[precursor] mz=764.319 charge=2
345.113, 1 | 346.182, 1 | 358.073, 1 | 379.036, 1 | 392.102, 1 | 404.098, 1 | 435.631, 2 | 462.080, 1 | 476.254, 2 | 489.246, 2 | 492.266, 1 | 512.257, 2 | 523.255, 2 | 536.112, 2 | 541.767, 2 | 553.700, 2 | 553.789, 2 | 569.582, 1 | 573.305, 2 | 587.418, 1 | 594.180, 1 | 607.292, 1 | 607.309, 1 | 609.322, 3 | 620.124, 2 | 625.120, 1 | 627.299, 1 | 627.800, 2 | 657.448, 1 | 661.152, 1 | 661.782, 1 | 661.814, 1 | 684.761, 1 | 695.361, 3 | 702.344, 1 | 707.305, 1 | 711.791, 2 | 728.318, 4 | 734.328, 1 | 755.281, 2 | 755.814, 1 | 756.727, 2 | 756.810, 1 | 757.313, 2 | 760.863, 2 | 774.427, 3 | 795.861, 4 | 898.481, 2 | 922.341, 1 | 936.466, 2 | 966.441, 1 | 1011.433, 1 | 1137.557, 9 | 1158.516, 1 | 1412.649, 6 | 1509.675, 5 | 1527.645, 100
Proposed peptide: DC(+57.02)DGGSGGKSFGGGGGR
How sure: 90%
Mods: carbamidomethylation on C2
Formula: C58H90N22O25S
Matched intensity: 8%
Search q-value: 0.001
Fragment ions: 346.182 y4, 607.292 y7, 936.466 y11, 512.257 y12++, 1137.557 y14, 755.814 p-NH3++

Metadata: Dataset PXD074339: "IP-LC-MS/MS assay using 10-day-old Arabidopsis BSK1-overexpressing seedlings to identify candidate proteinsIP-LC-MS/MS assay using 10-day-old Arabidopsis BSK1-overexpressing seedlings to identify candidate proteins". Taxonomy: Arabidopsis thaliana. The sample: material: seedlings; time: 10 days; extract: anti-GFP immunoprecipitation. Digestion of the proteins employed trypsin. MS instrument: timsTOF Pro | fragmentation: CID.